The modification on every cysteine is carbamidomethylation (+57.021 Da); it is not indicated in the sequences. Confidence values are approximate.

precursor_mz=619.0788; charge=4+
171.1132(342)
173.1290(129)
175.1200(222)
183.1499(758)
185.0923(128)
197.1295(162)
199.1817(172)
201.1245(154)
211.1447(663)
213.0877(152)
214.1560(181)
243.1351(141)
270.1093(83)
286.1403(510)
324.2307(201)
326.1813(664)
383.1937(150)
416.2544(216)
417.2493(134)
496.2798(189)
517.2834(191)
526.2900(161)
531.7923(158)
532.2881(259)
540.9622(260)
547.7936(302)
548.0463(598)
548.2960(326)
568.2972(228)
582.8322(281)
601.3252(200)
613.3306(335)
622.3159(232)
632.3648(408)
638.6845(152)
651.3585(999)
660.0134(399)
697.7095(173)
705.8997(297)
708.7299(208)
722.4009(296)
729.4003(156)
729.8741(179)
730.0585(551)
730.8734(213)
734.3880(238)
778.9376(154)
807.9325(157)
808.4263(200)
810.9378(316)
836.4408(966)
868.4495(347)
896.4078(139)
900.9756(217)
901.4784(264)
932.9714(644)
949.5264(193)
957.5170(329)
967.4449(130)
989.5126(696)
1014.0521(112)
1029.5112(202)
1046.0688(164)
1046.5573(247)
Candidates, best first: {"LGDPLLEDTRM[Oxidation]GPLINAPHLER": 0.99}
PTMs: oxidation on M11 | Theoretical neutral mass: 2472.2795 Da | Precursor error: +2.7 ppm | Explained intensity: 70% | Bonds covered: 13 of 21 | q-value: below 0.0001 | Source protein: 4-trimethylaminobutyraldehyde dehydrogenase (Aldh9a1, Q9JLJ2) | Residues: 317-338 | Protein's organism: Mus musculus | Precursor neutral mass: 2472.286 Da | Residues whose order the peaks leave open: L1-G2, T9-L14, P18-H19, L20-E21
Ion assignments: 175.1200 y1+, 417.2493 y3+, 651.3585 y5+, 326.1813 y5++, 722.4009 y6+, 836.4408 y7+, 949.5264 y8+, 810.9378 y14++, 540.9622 y14+++, 868.4495 y15++, 932.9714 y16++, 622.3159 y16+++, 989.5126 y17++, 660.0134 y17+++, 1046.0688 y18++, 697.7095 y18+++, 730.0585 y19+++, 547.7936 y19++++, 171.1132 b2+, 286.1403 b3+, 383.1937 b4+, 496.2798 b5+, 778.9376 y14-CH4SO++, 900.9756 y16-CH4SO++, 957.5170 y17-CH4SO++, 1014.0521 y18-CH4SO++, 183.1499 int. PL-CO, 185.0923 int. DP-CO, 211.1447 int. PL, 213.0877 int. DP, 243.1351 int. LE, 270.1093 int. GDP, 324.2307 int. PLL, 568.2972 int. PLLED, 548.0463 y19++++ iso1, 548.2960 y19++++ iso2, 901.4784 y16-CH4SO++ iso1

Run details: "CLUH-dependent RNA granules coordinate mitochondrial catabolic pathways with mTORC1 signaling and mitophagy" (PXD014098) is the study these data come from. Sampled organism(s): Mus musculus. The sample: material: primary hepatocytes; genotype: liver-specific Cluh knockout. Digestion enzyme: trypsin. Note that the data were acquired on Q Exactive with HCD fragmentation.